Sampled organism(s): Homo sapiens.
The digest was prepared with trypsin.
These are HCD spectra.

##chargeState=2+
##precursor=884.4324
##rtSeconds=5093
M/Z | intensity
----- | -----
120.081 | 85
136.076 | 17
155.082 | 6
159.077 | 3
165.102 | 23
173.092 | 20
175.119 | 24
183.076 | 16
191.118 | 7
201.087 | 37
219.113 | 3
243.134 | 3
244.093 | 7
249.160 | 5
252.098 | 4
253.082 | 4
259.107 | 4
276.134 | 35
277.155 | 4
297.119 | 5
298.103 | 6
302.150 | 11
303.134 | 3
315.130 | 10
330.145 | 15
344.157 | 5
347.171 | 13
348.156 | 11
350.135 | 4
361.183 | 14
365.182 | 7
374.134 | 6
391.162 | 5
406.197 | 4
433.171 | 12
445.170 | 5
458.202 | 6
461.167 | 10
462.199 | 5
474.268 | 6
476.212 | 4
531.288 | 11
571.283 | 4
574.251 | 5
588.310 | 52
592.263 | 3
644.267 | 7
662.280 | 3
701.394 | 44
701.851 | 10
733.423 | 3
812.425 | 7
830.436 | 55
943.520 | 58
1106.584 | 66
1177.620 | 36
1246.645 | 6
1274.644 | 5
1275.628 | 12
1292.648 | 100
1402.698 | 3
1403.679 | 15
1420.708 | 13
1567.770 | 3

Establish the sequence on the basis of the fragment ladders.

Precursor (2+) at m/z 884.4324: neutral mass 1766.850 Da.

Series: y; read from: C-terminus; start: water plus a proton (19.018):
y1 175.119: +156.101 = R
y 361.183: +186.064 = possibly W, or A + D, or E + G (order not shown)
y 474.268: +113.085 = L/I
y 531.288: +57.020 = G
y 588.310: +57.022 = G
y 701.394: +113.084 = L/I
y 830.436: +129.042 = E
y 943.520: +113.084 = L/I
y 1106.584: +163.064 = Y
y 1177.620: +71.036 = A
y 1292.648: +115.028 = possibly D
y 1420.708: +128.060 = Q
y 1567.770: +147.062 = F
Difference between MH+ and the last y ion: 200.09 = possibly A + E (order not shown)

b series, N-terminal end first, starting from the mass of a proton (1.007):
b2 201.087: +200.080 = possibly A + E (order not shown)
b3 348.156: +147.069 = F
b4 476.212: +128.056 = Q
b 662.280: +186.068 = possibly W, or A + D, or E + G (order not shown)

Result: [200.080 Da]FQ[115.028 Da]AYLELGGL[186.064 Da]R, incomplete where a mass is shown. L is written for L/I.

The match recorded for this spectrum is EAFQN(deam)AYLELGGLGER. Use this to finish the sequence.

EA weighs 200.080, for the gap of 200.080.
N(deam) weighs 115.027, for the gap of 115.028.
GE weighs 186.064, for the gap of 186.064.
The peptide's calculated mass is 1766.848 Da.

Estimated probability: 99%
Assignments:
- 120.081: immonium F
- 136.076: immonium Y
- 173.092: a2
- 175.119: y1
- 183.076: b2-H2O
- 191.118: internal-AF-CO
- 201.087: b2
- 219.113: internal-AF
- 243.134: internal-LE
- 244.093: internal-QN(deam)
- 249.160: internal-YL-CO
- 276.134: internal-FQ
- 277.155: internal-YL
- 315.130: internal-QN(deam)A
- 330.145: b3-H2O
- 344.157: y3-NH3
- 347.171: internal-AFQ
- 348.156: b3
- 350.135: internal-N(deam)AY
- 361.183: y3
- 391.162: internal-FQN(deam)
- 406.197: internal-YLE
- 458.202: b4-H2O
- 462.199: internal-AFQN(deam)
- 474.268: y4
- 476.212: b4
- 531.288: y5
- 571.283: y6-NH3
- 588.310: y6
- 644.267: b6-H2O
- 662.280: b6
- 701.394: y7
- 701.851: y13-H2O²⁺
- 812.425: y8-H2O
- 830.436: y8
- 943.520: y9
- 1106.584: y10
- 1177.620: y11
- 1274.644: y12-H2O
- 1275.628: y12-NH3
- 1292.648: y12
- 1402.698: y13-H2O
- 1403.679: y13-NH3
- 1420.708: y13
- 1567.770: y14